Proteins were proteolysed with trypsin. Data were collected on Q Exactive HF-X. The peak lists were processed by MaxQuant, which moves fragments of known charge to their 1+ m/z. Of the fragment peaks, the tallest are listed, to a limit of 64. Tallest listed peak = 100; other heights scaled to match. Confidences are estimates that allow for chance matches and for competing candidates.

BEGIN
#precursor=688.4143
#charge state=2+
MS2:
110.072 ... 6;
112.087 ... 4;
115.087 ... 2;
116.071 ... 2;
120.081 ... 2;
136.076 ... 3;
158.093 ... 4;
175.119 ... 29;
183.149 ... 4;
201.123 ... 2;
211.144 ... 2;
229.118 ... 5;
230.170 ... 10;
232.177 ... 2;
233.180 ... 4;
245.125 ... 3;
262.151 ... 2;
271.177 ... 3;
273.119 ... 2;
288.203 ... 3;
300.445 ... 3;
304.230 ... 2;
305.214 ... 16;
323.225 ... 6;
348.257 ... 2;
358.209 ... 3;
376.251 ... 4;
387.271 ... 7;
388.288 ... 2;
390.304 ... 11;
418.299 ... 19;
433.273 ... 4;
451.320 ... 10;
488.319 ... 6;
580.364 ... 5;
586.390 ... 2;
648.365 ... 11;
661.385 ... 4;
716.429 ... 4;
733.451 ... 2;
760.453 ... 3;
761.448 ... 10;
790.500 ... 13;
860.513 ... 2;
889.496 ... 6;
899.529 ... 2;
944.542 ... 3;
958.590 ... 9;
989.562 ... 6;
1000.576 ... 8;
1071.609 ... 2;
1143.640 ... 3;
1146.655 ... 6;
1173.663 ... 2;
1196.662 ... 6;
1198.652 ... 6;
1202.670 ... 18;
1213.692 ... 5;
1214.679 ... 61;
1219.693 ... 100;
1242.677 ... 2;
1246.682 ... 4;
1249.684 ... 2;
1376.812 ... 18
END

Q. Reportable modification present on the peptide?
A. Yes, it bears a TMTpro tag on the N-terminus.

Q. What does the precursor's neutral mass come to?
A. In daltons, 1374.814, from (m/z − 1.00728) × 2.

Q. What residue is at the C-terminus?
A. R = arginine.

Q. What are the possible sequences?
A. [+304.2071]-ATGNIVEVLR
Confidence: very strong

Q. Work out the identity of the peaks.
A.
- 175.12: y1+
- 288.20: y2+
- 387.27: y3+
- 899.53: y8+
- 1000.58: y9+
- 376.25: b1+
- 648.37: b4+
- 761.45: b5+
- 860.51: b6+
- 989.56: b7+
- 158.09: y1-NH3+
- 271.18: y2-NH3+
- 1071.61: b8-NH3+
- 348.26: a1+
- 733.45: a5+
- 112.09: imm R-NH3
- 305.21: tag ion

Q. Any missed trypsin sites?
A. No.

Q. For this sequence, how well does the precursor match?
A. The theoretical value, m/z 688.4151, yields a relative error of -1.1 ppm.

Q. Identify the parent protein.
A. T-complex protein 11-like protein 2 (TCP11L2, Q8N4U5), residues 203 to 212.